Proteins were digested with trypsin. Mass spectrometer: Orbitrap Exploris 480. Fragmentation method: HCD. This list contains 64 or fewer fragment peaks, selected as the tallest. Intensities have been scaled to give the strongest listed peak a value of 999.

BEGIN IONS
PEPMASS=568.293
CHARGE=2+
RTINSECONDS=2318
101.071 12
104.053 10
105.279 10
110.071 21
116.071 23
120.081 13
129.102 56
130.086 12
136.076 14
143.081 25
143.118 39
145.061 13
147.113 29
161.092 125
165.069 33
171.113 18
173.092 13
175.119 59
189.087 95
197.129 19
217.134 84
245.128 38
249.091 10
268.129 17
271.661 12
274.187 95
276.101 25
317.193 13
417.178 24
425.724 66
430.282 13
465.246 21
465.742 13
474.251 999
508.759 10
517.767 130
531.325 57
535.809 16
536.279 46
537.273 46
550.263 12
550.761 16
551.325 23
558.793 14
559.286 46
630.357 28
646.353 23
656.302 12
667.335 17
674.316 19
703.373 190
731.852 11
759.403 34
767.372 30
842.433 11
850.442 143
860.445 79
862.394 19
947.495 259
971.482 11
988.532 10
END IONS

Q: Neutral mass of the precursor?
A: The m/z less the proton mass (1.00728), all multiplied by 2, is 1134.571 Da.

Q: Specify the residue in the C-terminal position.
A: R (arginine).

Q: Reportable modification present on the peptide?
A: No.

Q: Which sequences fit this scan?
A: TSPFGDKEVR (0.99)

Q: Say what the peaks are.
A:
| m/z | ion |
|---|---|
| 175.119 | y1 |
| 274.187 | y2 |
| 531.325 | y4 |
| 646.353 | y5 |
| 703.373 | y6 |
| 850.442 | y7 |
| 425.724 | y7++ |
| 947.495 | y8 |
| 474.251 | y8++ |
| 517.767 | y9++ |
| 189.087 | b2 |
| 862.394 | b8 |
| 465.246 | y8-H2O++ |
| 465.742 | y8-NH3++ |
| 508.759 | y9-H2O++ |
| 268.129 | b3-H2O |
| 161.092 | a2 |
| 559.286 | precursor-H2O++ |
| 217.134 | int(PF-CO) |
| 245.128 | int(PF) |
| 417.178 | int(PFGD) |
| 674.316 | int(PFGDKE) |
| 120.081 | immonium F |

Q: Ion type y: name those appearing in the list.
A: y1, y2, y4, y5, y6, y7, y8 and y9.

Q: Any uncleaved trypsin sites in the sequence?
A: 1 left uncut: after K7.